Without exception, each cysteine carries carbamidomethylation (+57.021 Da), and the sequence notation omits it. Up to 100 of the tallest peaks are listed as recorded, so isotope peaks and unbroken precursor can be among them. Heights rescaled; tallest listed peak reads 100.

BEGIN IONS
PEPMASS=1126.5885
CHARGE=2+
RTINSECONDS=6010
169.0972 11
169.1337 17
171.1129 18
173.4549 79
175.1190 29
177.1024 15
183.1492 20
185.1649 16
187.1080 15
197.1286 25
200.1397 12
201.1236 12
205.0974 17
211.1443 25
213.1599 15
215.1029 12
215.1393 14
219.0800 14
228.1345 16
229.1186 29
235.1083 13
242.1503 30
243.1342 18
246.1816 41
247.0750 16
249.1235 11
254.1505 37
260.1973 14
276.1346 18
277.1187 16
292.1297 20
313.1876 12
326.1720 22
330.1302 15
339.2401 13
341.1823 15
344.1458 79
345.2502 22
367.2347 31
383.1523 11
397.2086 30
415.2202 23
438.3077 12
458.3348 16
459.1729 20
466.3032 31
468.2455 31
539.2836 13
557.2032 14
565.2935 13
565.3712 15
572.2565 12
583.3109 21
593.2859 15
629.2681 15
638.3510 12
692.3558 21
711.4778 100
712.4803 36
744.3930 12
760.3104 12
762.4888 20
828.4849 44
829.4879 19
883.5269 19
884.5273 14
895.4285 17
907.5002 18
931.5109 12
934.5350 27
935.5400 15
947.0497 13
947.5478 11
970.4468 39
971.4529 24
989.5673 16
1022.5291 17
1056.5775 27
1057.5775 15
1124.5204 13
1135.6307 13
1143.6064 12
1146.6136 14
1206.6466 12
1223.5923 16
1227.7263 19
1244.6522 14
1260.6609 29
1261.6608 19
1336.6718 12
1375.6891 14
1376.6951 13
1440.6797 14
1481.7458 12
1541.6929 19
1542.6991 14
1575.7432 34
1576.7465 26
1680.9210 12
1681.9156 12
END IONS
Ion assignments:
711.4778 y7
344.1458 b3
246.1816 y2
712.4803 y7 13C
229.1186 b2
345.2502 y3
1541.6929 b13
895.4285 b8-18
458.3348 y4
989.5673 y9
1542.6991 b13 13C
572.2565 b5
201.1236 a2
1681.9156 y15 13C
1680.9210 y15
Call: IDDVEPIMNHVYDPGVLVVK
How sure: fairly high, 90%
Modifications: none; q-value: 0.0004; Source protein: Recombinase RecA (HMPREF0397_1072, D5RCY7); Residues: 117-136; Species: Fusobacterium nucleatum

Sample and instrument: Species sampled: Fusobacterium nucleatum subsp. nucleatum ATCC 23726. Recorded for this sample: strain: ATCC 23726; material: cells; genome: NZ_CP028109.1. Cleaved with trypsin. Acquisition: HCD on Orbitrap Fusion.